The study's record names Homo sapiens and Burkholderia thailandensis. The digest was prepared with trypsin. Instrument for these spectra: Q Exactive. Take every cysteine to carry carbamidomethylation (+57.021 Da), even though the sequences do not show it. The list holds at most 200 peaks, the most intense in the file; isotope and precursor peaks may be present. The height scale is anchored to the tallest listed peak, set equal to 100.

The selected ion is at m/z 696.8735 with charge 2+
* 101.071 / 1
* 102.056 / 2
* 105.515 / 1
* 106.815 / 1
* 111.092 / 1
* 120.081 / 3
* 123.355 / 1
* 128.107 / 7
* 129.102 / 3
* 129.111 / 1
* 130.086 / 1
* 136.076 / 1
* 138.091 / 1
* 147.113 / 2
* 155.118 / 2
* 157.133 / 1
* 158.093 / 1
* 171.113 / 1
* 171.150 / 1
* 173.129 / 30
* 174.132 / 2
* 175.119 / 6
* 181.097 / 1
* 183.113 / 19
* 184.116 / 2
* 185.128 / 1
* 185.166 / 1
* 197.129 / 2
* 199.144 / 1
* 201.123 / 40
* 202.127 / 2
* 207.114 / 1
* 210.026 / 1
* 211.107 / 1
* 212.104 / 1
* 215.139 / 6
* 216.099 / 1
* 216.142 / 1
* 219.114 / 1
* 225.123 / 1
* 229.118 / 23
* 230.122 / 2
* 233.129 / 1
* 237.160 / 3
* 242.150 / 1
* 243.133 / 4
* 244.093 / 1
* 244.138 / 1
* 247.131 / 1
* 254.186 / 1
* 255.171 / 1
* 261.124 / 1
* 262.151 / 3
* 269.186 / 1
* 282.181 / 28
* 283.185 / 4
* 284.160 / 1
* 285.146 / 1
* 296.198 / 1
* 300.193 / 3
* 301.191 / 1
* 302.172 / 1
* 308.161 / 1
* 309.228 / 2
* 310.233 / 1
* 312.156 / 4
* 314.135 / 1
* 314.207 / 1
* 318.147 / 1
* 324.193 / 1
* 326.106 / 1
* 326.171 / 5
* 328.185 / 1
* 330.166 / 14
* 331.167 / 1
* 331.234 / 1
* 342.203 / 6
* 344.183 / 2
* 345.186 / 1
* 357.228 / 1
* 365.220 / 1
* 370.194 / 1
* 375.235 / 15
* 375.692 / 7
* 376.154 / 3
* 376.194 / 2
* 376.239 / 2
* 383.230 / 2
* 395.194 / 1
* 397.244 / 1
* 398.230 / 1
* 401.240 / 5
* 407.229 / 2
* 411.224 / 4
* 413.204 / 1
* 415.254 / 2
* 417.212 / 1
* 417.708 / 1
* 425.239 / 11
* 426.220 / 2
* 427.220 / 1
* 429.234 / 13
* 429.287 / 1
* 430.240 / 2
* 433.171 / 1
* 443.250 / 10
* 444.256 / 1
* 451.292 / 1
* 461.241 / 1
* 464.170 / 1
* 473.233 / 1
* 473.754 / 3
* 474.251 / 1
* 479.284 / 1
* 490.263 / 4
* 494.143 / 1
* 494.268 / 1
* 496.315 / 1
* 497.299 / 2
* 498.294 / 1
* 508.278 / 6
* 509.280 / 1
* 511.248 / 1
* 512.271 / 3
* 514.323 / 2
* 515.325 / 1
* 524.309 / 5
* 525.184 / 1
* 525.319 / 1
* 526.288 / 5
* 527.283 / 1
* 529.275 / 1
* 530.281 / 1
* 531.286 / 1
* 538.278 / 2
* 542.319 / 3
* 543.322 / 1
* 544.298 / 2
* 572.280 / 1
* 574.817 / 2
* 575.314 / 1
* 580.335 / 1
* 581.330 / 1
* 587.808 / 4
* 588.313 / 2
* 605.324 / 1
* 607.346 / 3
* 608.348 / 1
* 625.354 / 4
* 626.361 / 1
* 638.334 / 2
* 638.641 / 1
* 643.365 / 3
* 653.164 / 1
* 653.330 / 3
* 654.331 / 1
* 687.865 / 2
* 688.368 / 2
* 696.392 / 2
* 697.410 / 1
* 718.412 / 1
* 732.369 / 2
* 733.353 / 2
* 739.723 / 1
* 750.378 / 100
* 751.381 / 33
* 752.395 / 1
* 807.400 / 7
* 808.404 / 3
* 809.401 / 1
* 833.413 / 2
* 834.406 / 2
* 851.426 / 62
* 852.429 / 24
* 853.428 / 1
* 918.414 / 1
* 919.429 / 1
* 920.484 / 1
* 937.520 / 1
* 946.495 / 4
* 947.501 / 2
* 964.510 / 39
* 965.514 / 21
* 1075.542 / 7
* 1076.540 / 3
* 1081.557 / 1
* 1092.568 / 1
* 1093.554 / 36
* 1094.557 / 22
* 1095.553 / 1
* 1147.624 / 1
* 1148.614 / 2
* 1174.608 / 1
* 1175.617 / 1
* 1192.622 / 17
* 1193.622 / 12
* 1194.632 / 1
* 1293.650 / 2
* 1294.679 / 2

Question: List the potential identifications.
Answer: VTVELTPYDLSR
How sure: 99%

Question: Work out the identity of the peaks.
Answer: Imm-E at 102.06; Imm-Y at 136.08; y1-NH3 at 158.09; a2 at 173.13; a2 iso1 at 174.13; y1 at 175.12; b2-H2O at 183.11; b2-H2O iso1 at 184.12; int(LT-H2O) at 197.13; b2 at 201.12; b2 iso1 at 202.13; int(VE-H2O) at 211.11; int(LT) at 215.14; int(LT) iso1 at 216.14; int(EL-H2O) at 225.12; int(VE) at 229.12; int(VE) iso1 at 230.12; int(PY-CO) at 233.13; int(EL) at 243.13; int(EL) iso1 at 244.14; int(PY) at 261.12; y2 at 262.15; b3-H2O at 282.18; b3-H2O iso1 at 283.19; b3 at 300.19; int(TVE-H2O) at 312.16; int(VEL-H2O) at 324.19; int(ELT-H2O) at 326.17; int(TVE) at 330.17; int(TVE) iso1 at 331.17; int(VEL) at 342.20; int(ELT) at 344.18; int(ELT) iso1 at 345.19; y3-H2O at 357.23; y3 at 375.24; y6++ at 375.69; y6++ iso1 at 376.19; a4 at 401.24; b4-H2O at 411.22; y7-H2O++ at 417.21; y7-NH3++ at 417.71; y7++ at 426.22; b4 at 429.23; b4 iso1 at 430.24; int(TVEL) at 443.25; int(TVEL) iso1 at 444.26; y4-NH3 at 473.23; y8-H2O++ at 473.75; y8-H2O++ iso1 at 474.25; y4 at 490.26; a5 at 514.32; a5 iso1 at 515.33; b5-H2O at 524.31; y9-H2O++ at 538.28; b5 at 542.32; b5 iso1 at 543.32; y10-H2O++ at 587.81; y10-H2O++ iso1 at 588.31; b6-H2O at 625.35; b6-H2O iso1 at 626.36; y11-H2O++ at 638.33; b6 at 643.37; y5 at 653.33; y5 iso1 at 654.33; p-H2O++ at 687.87; p-H2O++ iso1 at 688.37; y6-H2O at 732.37; y6-NH3 at 733.35; y6 at 750.38; y6 iso1 at 751.38; y7-H2O at 833.41; y7-NH3 at 834.41; y7 at 851.43; y7 iso1 at 852.43; y7 iso2 at 853.43; y8-H2O at 946.50; y8-H2O iso1 at 947.50; y8 at 964.51; y8 iso1 at 965.51; y9-H2O at 1075.54; y9-H2O iso1 at 1076.54; y9 at 1093.55; y9 iso1 at 1094.56; y9 iso2 at 1095.55; y10-H2O at 1174.61; y10-H2O iso1 at 1175.62; y10 at 1192.62; y10 iso1 at 1193.62; y10 iso2 at 1194.63